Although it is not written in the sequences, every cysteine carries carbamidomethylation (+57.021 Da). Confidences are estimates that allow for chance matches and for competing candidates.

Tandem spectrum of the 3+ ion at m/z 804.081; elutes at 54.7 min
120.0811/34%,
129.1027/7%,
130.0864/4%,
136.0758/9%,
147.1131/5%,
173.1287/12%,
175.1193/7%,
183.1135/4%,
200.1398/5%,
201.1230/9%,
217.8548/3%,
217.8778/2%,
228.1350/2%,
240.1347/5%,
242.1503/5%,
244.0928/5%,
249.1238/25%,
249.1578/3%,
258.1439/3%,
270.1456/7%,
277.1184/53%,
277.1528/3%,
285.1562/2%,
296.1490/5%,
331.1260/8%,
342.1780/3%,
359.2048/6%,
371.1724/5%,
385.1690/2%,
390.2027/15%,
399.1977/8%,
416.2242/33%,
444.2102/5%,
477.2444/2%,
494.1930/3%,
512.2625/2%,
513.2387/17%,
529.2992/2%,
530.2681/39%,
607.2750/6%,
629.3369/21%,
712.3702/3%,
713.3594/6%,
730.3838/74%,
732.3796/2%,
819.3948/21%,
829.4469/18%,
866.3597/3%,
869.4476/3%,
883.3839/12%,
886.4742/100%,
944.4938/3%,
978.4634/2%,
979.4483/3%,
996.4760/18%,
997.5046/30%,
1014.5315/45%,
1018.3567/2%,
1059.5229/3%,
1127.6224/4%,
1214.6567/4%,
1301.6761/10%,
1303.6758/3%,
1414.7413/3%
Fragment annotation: y1 +R at 175.1193, y3 +PS at 359.2048, y4 +G at 416.2242, y5 +N at 530.2681, y6 +V at 629.3369, y7 +T at 730.3838, y8 +V at 829.4469, y9 +G at 886.4742, y10 +Q at 1014.5315, y11 +L at 1127.6224, y12 +S at 1214.6567, y13 +S at 1301.6761, b2 +FE at 277.1184, b3 +I at 390.2027, b7 at 883.3839, b8 +I at 996.4760, y3-NH3 at 342.1780, y4-NH3 at 399.1977, y5-H2O at 512.2625, y5-NH3 at 513.2387, y7-H2O at 712.3702, y7-NH3 at 713.3594, y9-NH3 at 869.4476, y10-NH3 at 997.5046, b7-NH3 at 866.3597, b8-H2O at 978.4634, b8-NH3 at 979.4483, a2 at 249.1238, int(LS-CO) at 173.1287, int(LS-H2O) at 183.1135, int(NI-CO) at 200.1398, int(LS) at 201.1230, int(NI) at 228.1350, int(GVT-H2O) at 240.1347, int(LQ) at 242.1503, int(EN) at 244.0928, int(IY-CO) at 249.1578, int(GVT) at 258.1439, int(IY) at 277.1528, int(QGV) at 285.1562, int(SEN) at 331.1260, int(SENI) at 444.2102, imm(F) at 120.0811, imm(Y) at 136.0758
Candidate: FEIYSENILSSLQGVTVNGPSR
Match probability: 0.99
Calculated monoisotopic mass: 2409.2176 Da | Taxon: Mus musculus | Observed mass: 2409.221 Da | Stretches of unproven order: F1-E2, Y4-N7, P20-S21

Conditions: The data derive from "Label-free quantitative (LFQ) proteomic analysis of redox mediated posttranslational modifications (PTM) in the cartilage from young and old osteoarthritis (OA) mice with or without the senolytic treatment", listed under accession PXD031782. The biological source of the sample is Mus musculus. Sample details: strain: C57BL/6; material: knee joint cartilage; health: osteoarthritis (anterior cruciate ligament transection). Proteins were cut into peptides with trypsin. Instrument of acquisition: Q Exactive HF.